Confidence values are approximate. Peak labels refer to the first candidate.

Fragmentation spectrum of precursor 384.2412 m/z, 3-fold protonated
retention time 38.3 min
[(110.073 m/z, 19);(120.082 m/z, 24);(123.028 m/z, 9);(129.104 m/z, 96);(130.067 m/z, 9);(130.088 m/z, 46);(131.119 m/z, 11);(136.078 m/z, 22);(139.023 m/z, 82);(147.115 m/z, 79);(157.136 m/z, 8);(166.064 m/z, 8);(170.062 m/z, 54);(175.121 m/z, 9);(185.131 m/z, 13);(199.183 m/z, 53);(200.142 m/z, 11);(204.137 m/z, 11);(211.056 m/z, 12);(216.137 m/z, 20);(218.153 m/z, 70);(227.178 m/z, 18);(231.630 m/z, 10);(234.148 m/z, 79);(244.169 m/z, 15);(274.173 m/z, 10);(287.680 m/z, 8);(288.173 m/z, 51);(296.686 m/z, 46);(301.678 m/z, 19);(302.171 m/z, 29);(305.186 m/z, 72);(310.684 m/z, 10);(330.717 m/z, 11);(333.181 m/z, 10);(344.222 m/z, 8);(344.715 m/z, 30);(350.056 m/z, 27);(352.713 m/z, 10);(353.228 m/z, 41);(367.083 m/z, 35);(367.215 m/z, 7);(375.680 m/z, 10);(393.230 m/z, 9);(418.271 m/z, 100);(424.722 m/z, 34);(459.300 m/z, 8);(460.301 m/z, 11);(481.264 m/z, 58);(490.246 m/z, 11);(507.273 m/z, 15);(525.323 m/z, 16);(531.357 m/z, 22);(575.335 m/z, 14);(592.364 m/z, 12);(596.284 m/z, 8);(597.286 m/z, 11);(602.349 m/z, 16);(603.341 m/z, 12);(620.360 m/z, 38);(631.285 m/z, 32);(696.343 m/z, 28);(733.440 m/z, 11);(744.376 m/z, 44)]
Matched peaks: 147.12 [y1 +K]; 234.15 [y2 +S]; 305.19 [y3 +A]; 418.27 [y4 +I]; 531.36 [y5 +I]; 166.06 [b1 +(fo)-H]; 393.23 [b3 +KV]; 507.27 [b4 +N]; 620.36 [b5 +L]; 310.68 [b5 2+]; 733.44 [b6 +I]; 129.10 [y1-H2O]; 130.09 [y1-NH3]; 216.14 [y2-H2O]; 490.25 [b4-NH3]; 602.35 [b5-H2O]; 301.68 [b5-H2O 2+]; 302.17 [b5-NH3 2+]; 592.36 [a5]; 110.07 [immonium H]
Candidates:
1) (fo)-HKVNLIIASK	0.75
2) HK(fo)VNLIIASK	0.10
Positional isomers that this scan does not fully resolve.
Precursor neutral mass: 1149.702 Da

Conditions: The proteins had been digested by trypsin. The mass spectrometer used was Q Exactive HF-X, with HCD as the fragmentation method.